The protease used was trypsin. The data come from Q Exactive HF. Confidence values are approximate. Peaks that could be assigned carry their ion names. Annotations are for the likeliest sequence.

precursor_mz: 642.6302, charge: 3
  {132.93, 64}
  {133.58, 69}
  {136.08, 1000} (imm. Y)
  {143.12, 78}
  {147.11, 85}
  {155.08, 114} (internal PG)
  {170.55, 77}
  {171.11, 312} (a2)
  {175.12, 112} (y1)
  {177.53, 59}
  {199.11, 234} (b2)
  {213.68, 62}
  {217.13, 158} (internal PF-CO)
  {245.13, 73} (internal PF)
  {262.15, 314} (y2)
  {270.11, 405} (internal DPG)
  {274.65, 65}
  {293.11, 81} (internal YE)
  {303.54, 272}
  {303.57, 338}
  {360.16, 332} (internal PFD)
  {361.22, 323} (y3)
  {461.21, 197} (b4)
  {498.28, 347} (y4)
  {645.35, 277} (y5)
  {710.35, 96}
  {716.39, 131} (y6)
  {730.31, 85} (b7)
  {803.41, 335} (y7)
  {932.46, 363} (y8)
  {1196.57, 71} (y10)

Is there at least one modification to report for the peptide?
No, none.

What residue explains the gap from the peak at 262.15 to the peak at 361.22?
Subtraction gives 99.07, which matches the residue mass of valine (V) (99.07).

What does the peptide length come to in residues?
The peptide is 17 residues long.

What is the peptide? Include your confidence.
TPFDPGDTYESAFHVSR (confident, 99%)

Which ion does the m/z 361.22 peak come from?
That peak, m/z 361.22, is y3: the last 3 residues (VSR), charge 1+.

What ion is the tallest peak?
The ion imm. Y gives the peak at m/z 136.08; it corresponds to the immonium ion of tyrosine.

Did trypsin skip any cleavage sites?
Zero.